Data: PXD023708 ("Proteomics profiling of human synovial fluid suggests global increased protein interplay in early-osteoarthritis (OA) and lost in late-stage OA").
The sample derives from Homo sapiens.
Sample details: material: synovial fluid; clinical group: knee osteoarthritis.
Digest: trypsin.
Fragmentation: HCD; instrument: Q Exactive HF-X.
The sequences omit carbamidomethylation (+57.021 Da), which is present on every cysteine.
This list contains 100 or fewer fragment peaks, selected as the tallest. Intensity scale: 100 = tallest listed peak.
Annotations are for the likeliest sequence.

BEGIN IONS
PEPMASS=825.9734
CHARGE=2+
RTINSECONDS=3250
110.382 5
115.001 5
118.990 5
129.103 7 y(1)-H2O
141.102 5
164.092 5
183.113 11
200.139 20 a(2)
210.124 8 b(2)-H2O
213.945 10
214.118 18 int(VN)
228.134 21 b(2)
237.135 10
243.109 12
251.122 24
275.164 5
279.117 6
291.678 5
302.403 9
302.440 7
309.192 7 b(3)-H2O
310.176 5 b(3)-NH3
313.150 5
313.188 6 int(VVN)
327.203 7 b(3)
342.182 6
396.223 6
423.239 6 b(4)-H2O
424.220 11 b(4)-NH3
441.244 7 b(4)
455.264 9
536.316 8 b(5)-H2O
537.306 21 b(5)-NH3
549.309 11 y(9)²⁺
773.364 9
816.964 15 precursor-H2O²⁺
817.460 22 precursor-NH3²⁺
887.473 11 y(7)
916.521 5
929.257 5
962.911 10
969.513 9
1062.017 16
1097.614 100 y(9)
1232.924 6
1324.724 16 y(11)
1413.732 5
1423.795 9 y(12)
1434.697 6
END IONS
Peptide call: QVVNLPIVERPVCK, 0.45; alternatively QVVNLPLVERPVCK, 0.45
Mass alone cannot separate the I and L versions.